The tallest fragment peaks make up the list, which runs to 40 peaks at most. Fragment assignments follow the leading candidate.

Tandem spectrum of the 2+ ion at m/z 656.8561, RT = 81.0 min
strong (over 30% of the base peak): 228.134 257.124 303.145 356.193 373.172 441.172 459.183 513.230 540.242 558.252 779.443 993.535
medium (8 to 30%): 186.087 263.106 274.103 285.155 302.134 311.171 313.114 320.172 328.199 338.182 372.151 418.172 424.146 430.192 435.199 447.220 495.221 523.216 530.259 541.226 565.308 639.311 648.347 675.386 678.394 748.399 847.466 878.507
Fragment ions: b2-NH3 = 303.145, b2 = 320.172, b3-NH3 = 418.172, b3 = 435.199, y5 = 565.308, p-NH3²⁺ = 648.347, y6 = 678.394, b6 = 748.399, y7 = 779.443, b7 = 847.466, y8 = 878.507, y9 = 993.535
Suggested sequence: YRDVTIVYGAR 99%
Theoretical neutral mass: 1311.6935 Da | Precursor error: +3.1 ppm | Explained intensity: 28% | From protein: Hydrogenase/sulfur reductase, gamma subunit (hydG-2, Q8KD07) | Residues: 139-149 | Observed mass: 1311.698 Da

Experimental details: The biological material was derived from Chlorobaculum tepidum TLS. The protease used was trypsin. Fragmentation technique: HCD.